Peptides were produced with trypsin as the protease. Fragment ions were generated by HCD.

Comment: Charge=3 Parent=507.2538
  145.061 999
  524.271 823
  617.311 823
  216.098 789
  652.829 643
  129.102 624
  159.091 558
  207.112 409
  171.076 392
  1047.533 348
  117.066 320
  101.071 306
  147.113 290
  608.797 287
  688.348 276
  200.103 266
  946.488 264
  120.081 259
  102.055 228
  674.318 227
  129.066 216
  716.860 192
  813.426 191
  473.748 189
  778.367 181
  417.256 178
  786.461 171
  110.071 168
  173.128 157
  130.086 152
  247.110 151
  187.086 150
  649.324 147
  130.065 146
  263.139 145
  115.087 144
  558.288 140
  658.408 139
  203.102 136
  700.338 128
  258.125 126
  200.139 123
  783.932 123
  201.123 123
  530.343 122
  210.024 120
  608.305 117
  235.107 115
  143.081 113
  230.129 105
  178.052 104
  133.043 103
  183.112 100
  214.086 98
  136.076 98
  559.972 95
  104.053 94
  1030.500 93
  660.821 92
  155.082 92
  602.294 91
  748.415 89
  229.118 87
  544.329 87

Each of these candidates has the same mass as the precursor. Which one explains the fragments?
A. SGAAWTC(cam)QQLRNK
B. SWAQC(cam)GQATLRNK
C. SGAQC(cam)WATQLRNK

The answer is A, SGAAWTC(cam)QQLRNK. Counting the matched b and y ions gives 14 for A, 6 for B and 9 for C.

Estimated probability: 99%
Peak identities: 101.071 (Q immonium); 115.087 (int AA-CO); 117.066 (a2); 129.066 (int GA); 129.102 (y1-H2O); 130.086 (y1-NH3); 133.043 (C(cam) immonium); 143.081 (int AA); 145.061 (b2); 147.113 (y1); 159.091 (W immonium); 200.103 (int GAA); 216.098 (b3); 230.129 (int AW-CO); 258.125 (int AW); 417.256 (y3); 473.748 (y7 2+); 524.271 (y8 2+); 530.343 (y4); 608.305 (y9-H2O 2+); 608.797 (y9-NH3 2+); 617.311 (y9 2+); 652.829 (y10 2+); 688.348 (y11 2+); 716.860 (y12 2+); 786.461 (y6); 946.488 (y7); 1030.500 (y8-NH3); 1047.533 (y8)